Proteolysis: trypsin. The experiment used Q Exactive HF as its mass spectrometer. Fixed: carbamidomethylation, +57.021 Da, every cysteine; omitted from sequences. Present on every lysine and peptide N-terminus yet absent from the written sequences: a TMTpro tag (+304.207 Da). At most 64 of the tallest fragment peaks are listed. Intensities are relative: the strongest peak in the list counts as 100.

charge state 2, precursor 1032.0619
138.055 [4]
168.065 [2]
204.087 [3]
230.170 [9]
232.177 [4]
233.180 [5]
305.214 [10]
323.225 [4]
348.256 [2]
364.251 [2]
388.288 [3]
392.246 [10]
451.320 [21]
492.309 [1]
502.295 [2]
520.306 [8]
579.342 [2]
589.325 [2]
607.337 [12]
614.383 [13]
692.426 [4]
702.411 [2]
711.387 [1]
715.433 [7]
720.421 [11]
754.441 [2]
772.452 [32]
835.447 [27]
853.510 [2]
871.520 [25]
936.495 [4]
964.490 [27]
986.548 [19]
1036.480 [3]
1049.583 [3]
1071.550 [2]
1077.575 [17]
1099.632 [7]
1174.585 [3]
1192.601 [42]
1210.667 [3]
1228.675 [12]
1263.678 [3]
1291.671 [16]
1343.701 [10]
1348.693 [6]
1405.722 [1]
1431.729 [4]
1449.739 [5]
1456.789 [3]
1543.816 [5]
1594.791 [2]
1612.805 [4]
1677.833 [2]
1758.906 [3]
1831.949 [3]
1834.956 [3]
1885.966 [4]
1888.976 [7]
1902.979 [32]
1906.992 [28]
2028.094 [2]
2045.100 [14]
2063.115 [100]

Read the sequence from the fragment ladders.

The neutral mass of the precursor (m/z 1032.0619, 2+) is 2062.109 Da.

y ladder, read from the C-terminal end, beginning with water plus a proton (19.018):
y1 451.320: +432.302 = K(+304.21)
y2 614.383: +163.063 = Y
y3 715.433: +101.050 = T
y4 772.452: +57.019 = G
y5 871.520: +99.068 = V
y6 986.548: +115.028 = D
y7 1099.632: +113.084 = L/I
y8 1228.675: +129.043 = E
y9 1343.701: +115.026 = D
y10 1456.789: +113.088 = L/I
y11 1543.816: +87.027 = S
Interval from the last y ion to the full peptide (MH+): 519.30 = a gap that could be N + T, or Q + S, after taking off the terminal +304.21

The b-ion series, read from the N-terminus, with a start of 1.007 (one proton):
b1 392.246: +391.239 = S with the terminal +304.21
b2 520.306: +128.060 = Q
b3 607.337: +87.031 = S
b4 720.421: +113.084 = L/I
b5 835.447: +115.026 = D
b6 964.490: +129.043 = E
b7 1077.575: +113.085 = L/I
b8 1192.601: +115.026 = D
b9 1291.671: +99.070 = V
b10 1348.693: +57.022 = G
b11 1449.739: +101.046 = T
b12 1612.805: +163.066 = Y
Last b ion to MH+ minus water: 432.30 = K(+304.21)

The match is the peptide SQSIDEIDVGTYK. Its calculated mass is 2062.108 Da. The steps do not tell L from I, so the letters chosen there are not shown by the ladders.

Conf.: very high, 99%
Peak annotations: 305.214 [intact tag] | 364.251 [a1] | 392.246 [b1] | 451.320 [y1] | 492.309 [a2] | 502.295 [b2-H2O] | 520.306 [b2] | 579.342 [a3] | 589.325 [b3-H2O] | 607.337 [b3] | 614.383 [y2] | 692.426 [a4] | 702.411 [b4-H2O] | 715.433 [y3] | 720.421 [b4] | 754.441 [y4-H2O] | 772.452 [y4] | 835.447 [b5] | 853.510 [y5-H2O] | 871.520 [y5] | 936.495 [a6] | 964.490 [b6] | 986.548 [y6] | 1049.583 [a7] | 1077.575 [b7] | 1099.632 [y7] | 1174.585 [b8-H2O] | 1192.601 [b8] | 1210.667 [y8-H2O] | 1228.675 [y8] | 1263.678 [a9] | 1291.671 [b9] | 1343.701 [y9] | 1348.693 [b10] | 1431.729 [b11-H2O] | 1449.739 [b11] | 1456.789 [y10] | 1543.816 [y11] | 1594.791 [b12-H2O] | 1612.805 [b12] | 2063.115 [prec]